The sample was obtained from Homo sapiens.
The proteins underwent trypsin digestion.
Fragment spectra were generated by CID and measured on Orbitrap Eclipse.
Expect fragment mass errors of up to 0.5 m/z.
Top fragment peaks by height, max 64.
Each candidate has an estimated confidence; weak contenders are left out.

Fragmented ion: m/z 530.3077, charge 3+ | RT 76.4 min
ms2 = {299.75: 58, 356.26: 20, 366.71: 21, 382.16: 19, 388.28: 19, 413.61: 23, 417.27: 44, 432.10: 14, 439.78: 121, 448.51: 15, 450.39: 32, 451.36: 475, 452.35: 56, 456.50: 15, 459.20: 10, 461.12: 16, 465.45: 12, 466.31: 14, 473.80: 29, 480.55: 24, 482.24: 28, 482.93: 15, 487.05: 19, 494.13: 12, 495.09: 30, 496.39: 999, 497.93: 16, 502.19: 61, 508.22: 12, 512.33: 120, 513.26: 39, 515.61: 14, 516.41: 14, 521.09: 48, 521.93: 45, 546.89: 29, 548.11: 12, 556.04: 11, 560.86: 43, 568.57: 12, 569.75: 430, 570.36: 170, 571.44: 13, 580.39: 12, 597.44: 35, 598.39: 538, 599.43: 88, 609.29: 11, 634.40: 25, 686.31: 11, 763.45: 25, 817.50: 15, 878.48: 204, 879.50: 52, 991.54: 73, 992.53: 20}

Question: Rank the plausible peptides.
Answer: [TMTpro]-TDIEDLFK[TMTpro] (prob. 0.99)

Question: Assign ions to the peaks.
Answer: 299.75 [y2++]; 356.26 [y3++]; 439.78 [b5++]; 451.36 [y1+]; 452.35 [y1+ iso1]; 496.39 [b6++]; 560.86 [b7-H2O++]; 569.75 [b7++]; 598.39 [y2+]; 599.43 [y2+ iso1]; 634.40 [b3+]; 763.45 [b4+]; 878.48 [b5+]; 879.50 [b5+ iso1]; 991.54 [b6+]; 992.53 [b6+ iso1]

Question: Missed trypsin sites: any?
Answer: None were missed.